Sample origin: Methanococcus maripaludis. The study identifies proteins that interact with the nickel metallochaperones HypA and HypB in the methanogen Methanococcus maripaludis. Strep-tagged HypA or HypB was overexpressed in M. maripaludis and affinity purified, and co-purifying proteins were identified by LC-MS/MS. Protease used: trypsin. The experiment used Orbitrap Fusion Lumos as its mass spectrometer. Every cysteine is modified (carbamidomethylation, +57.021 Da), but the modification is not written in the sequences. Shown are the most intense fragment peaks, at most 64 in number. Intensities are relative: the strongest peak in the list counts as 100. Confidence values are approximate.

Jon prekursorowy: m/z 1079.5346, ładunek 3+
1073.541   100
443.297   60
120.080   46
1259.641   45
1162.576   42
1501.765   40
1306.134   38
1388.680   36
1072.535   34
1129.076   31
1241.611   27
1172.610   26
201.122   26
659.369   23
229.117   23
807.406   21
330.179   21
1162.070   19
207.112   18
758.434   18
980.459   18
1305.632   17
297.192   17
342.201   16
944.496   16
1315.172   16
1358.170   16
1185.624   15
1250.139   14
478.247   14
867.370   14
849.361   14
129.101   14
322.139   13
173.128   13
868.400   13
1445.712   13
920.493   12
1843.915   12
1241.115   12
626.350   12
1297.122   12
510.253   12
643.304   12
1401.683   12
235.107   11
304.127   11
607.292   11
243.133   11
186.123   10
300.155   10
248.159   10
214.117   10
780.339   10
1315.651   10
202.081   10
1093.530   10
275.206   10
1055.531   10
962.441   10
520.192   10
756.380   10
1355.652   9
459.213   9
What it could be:
  LSFSSSEEIISNVENVLESVEGEVSEPAKK	firm
Monoisotopic mass: 3235.5984 Da; Bonds covered: 18 of 29; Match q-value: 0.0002; Order taken from the database: L1-S2, F3-S4, S6-E7, S11-V13, E14-V16, G22-E23, S25-E26, P27-A28
Peak assignments: imm. F = 120.080 | y1-H2O = 129.101 | a2 = 173.128 | int NV-CO = 186.123 | b2 = 201.122 | int SN = 202.081 | int SF-CO = 207.112 | int NV = 214.117 | int VE = 229.117 | int SF = 235.107 | int EI = 243.133 | y2 = 275.206 | int PAK = 297.192 | int SFS-H2O = 304.127 | int SFS = 322.139 | b3-H2O = 330.179 | int VLE = 342.201 | y4 = 443.297 | y6 = 659.369 | y7 = 758.434 | b8-H2O = 849.361 | b8 = 867.370 | y9 = 944.496 | b9-H2O = 962.441 | b9 = 980.459 | y10-H2O = 1055.531 | y20^2 = 1072.535 | y10 = 1073.541 | b10 = 1093.530 | y21^2 = 1129.076 | y11 = 1172.610 | y22^2 = 1185.624 | y23^2 = 1250.139 | y12 = 1259.641 | y24-NH3^2 = 1306.134 | y25^2 = 1358.170 | y13 = 1388.680 | y26^2 = 1401.683 | y14 = 1501.765 | y17 = 1843.915